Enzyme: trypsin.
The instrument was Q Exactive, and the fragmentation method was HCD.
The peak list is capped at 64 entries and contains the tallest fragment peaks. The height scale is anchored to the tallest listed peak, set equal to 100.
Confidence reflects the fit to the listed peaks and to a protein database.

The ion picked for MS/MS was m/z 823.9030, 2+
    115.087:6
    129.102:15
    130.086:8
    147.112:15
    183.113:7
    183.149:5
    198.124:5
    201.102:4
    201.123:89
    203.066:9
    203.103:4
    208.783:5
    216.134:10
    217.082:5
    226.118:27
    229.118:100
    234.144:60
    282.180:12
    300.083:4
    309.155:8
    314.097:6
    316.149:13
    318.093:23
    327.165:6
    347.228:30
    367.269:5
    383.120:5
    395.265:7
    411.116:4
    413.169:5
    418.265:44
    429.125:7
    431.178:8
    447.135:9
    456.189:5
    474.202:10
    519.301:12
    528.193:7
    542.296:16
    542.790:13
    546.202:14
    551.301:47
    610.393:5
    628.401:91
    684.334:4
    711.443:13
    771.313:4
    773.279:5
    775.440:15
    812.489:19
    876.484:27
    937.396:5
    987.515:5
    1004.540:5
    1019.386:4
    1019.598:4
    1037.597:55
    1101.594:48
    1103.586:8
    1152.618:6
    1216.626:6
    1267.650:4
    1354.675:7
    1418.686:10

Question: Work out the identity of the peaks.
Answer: 129.10 [y1-H2O+], 130.09 [y1-NH3+], 147.11 [y1+], 198.12 [int. PQ-CO], 201.12 [a2+], 203.07 [int. SD], 216.13 [y2-H2O+], 217.08 [int. ES], 226.12 [int. PQ], 229.12 [b2+], 234.14 [y2+], 282.18 [int. PIA], 300.08 [int. SDD-H2O], 309.16 [int. PQT-H2O], 316.15 [b3+], 318.09 [int. SDD], 327.17 [int. PQT], 347.23 [y3+], 395.27 [int. PIAL], 413.17 [b4-H2O+], 418.27 [y4+], 431.18 [b4+], 447.14 [int. ESDD], 474.20 [int. PQTM(+15.99)], 519.30 [y10-CH4SO++], 528.19 [b5-H2O+], 542.30 [y10-H2O++], 542.79 [y10-NH3++], 546.20 [b5+], 551.30 [y10++], 610.39 [y6-H2O+], 628.40 [y6+], 684.33 [int. PQTM(+15.99)PI], 711.44 [y7-CH4SO+], 771.31 [b7+], 775.44 [y7+], 812.49 [y8-CH4SO+], 876.48 [y8+], 987.52 [y9-NH3+], 1004.54 [y9+], 1037.60 [y10-CH4SO+], 1101.59 [y10+], 1152.62 [y11-CH4SO+], 1216.63 [y11+], 1267.65 [y12-CH4SO+], 1354.68 [y13-CH4SO+], 1418.69 [y13+]

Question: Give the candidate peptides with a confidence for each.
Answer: VESDDPQTM(+15.99)PIALSK (confidence 99%)